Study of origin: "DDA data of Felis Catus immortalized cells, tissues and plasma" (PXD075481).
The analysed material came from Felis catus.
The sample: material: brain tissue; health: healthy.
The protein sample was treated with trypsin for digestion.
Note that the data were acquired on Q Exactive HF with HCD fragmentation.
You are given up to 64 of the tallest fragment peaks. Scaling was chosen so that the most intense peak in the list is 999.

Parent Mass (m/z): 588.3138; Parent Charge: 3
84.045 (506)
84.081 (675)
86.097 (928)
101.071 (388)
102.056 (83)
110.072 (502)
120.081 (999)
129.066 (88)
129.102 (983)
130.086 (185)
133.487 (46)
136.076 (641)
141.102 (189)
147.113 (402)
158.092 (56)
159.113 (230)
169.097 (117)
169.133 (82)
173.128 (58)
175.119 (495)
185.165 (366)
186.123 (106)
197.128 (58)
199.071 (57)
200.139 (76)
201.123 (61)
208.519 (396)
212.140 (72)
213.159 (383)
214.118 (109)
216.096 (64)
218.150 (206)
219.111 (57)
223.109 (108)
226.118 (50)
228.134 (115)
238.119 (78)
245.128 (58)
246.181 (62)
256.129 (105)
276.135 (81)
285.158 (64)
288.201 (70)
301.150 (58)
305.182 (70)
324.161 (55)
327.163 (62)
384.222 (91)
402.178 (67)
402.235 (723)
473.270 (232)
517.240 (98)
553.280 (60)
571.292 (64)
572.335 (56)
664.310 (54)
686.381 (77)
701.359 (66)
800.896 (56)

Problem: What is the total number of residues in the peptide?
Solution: 16 residues long.

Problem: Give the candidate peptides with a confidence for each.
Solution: {"KMEQFQVSVNVAPSAK": "confident"}

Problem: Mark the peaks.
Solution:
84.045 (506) imm(E-H2O)
84.081 (675) imm(K-NH3)
86.097 (928) ?
101.071 (388) imm(Q)
102.056 (83) imm(E)
110.072 (502) ?
120.081 (999) imm(F)
129.066 (88) ?
129.102 (983) y1-H2O
130.086 (185) y1-NH3
133.487 (46) ?
136.076 (641) ?
141.102 (189) ?
147.113 (402) y1
158.092 (56) ?
159.113 (230) ?
169.097 (117) ?
169.133 (82) ?
173.128 (58) ?
175.119 (495) ?
185.165 (366) ?
186.123 (106) ?
197.128 (58) ?
199.071 (57) ?
200.139 (76) y2-H2O
201.123 (61) y2-NH3
208.519 (396) ?
212.140 (72) ?
213.159 (383) ?
214.118 (109) ?
216.096 (64) ?
218.150 (206) y2
219.111 (57) ?
223.109 (108) ?
226.118 (50) ?
228.134 (115) y5-H2O^2
238.119 (78) APS-H2O internal
245.128 (58) ?
246.181 (62) ?
256.129 (105) APS internal
276.135 (81) ?
285.158 (64) ?
288.201 (70) ?
301.150 (58) SVN internal
305.182 (70) y3
324.161 (55) ?
327.163 (62) APSA internal
384.222 (91) y4-H2O
402.178 (67) ?
402.235 (723) y4
473.270 (232) y5
517.240 (98) b4
553.280 (60) ?
571.292 (64) ?
572.335 (56) y6
664.310 (54) b5
686.381 (77) y7
701.359 (66) ?
800.896 (56) ?

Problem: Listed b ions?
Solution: b4 and b5.

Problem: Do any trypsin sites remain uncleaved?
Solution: 1, located after K1.

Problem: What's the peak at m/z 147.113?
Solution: It is y1 at m/z 147.113: the last residue (K), charge 1+.

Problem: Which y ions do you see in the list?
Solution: y1, y2, y3, y4, y5, y6 and y7.